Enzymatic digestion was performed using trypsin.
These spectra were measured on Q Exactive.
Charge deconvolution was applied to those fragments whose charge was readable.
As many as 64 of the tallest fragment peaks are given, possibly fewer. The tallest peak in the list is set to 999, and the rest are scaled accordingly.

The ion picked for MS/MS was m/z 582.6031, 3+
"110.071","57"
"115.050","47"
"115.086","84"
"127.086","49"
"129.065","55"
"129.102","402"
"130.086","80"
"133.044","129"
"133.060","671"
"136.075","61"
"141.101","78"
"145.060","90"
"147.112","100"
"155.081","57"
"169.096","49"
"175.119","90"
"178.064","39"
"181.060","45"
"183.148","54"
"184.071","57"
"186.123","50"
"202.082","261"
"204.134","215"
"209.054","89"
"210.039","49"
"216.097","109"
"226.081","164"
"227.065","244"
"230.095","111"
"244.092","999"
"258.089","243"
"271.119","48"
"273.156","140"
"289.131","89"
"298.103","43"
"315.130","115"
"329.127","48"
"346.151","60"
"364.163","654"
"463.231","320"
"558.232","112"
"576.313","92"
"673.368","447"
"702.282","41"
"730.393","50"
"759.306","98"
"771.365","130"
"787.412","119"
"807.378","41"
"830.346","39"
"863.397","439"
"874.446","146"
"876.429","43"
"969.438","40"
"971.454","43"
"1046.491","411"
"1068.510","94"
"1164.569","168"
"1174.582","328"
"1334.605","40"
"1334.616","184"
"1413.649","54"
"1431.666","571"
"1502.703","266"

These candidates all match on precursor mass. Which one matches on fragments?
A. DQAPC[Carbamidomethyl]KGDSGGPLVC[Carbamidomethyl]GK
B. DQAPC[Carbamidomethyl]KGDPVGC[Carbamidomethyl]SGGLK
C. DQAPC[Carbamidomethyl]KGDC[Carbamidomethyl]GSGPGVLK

A, that is, DQAPC[Carbamidomethyl]KGDSGGPLVC[Carbamidomethyl]GK.

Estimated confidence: 0.99
Peak assignments: 115.050 (int. GG), 127.086 (int. GP-CO), 129.102 (y1-H2O), 130.086 (y1-NH3), 133.044 (C(cam) immonium), 141.101 (int. AP-CO), 145.060 (int. SG), 147.112 (y1), 155.081 (int. GP), 169.096 (int. AP), 184.071 (int. SGG-H2O), 186.123 (y2-H2O), 202.082 (int. SGG), 204.134 (y2), 216.097 (a2), 226.081 (b2-H2O), 227.065 (b2-NH3), 230.095 (int. PC[Carbamidomethyl]-CO), 244.092 (b2), 258.089 (int. PC[Carbamidomethyl]), 289.131 (int. C[Carbamidomethyl]K), 298.103 (b3-NH3), 315.130 (b3), 329.127 (int. APC[Carbamidomethyl]), 346.151 (y3-H2O), 364.163 (y3), 463.231 (y4), 558.232 (int. PC[Carbamidomethyl]KGD), 576.313 (y5), 673.368 (y6), 730.393 (y7), 787.412 (y8), 807.378 (y16-NH3(2+)), 874.446 (y9), 971.454 (y10-H2O), 1046.491 (y11), 1174.582 (y12), 1334.616 (y13), 1413.649 (y14-H2O), 1431.666 (y14), 1502.703 (y15)